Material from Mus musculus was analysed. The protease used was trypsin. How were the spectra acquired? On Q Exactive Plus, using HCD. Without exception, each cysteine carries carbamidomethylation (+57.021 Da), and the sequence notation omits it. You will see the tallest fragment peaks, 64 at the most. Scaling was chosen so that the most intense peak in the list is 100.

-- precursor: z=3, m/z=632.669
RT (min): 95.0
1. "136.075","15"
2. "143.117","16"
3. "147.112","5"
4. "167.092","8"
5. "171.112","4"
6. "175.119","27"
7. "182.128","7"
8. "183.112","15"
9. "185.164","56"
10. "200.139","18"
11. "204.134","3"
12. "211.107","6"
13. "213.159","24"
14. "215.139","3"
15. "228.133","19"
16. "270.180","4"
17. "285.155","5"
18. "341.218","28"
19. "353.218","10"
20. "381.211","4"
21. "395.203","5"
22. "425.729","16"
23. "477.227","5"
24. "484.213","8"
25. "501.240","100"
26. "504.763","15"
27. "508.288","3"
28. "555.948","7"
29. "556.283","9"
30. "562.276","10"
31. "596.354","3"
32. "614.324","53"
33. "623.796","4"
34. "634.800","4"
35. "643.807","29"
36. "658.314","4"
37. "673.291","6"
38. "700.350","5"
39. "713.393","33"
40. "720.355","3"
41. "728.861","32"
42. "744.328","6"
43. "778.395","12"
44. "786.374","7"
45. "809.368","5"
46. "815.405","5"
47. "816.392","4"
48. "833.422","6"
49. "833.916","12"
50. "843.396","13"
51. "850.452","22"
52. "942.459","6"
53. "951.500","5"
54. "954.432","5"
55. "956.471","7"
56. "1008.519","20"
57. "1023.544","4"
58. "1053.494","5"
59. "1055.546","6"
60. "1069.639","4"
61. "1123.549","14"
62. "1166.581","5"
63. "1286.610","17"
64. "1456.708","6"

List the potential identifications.
- LVQVGIYN(deam)GTHVIPNDR: very strong

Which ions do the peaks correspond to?
136.075 Y immonium, 143.117 internal-GI-CO, 171.112 internal-GI, 175.119 y1, 185.164 a2, 200.139 internal-VQ-CO, 213.159 b2, 228.133 internal-VQ, 270.180 internal-VGI, 285.155 internal-QVG, 341.218 b3, 395.203 internal-GTHV, 425.729 y7^2+, 484.213 y4-NH3, 501.240 y4, 504.763 y9^2+, 562.276 y10^2+, 614.324 y5, 634.800 y11-H2O^2+, 643.807 y11^2+, 700.350 y12^2+, 713.393 y6, 728.861 y13^2+, 778.395 y14^2+, 833.422 y7-NH3, 833.916 y15-NH3^2+, 850.452 y7, 951.500 y8, 1008.519 y9, 1123.549 y10, 1166.581 b11-NH3, 1286.610 y11, 1456.708 y13

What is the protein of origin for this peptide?
Glutamate receptor ionotropic, NMDA 1 (Grin1, P35438), residues 361 to 377.

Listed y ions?
y1, y4, y5, y6, y7, y8, y9, y10, y11, y12, y13 and y14.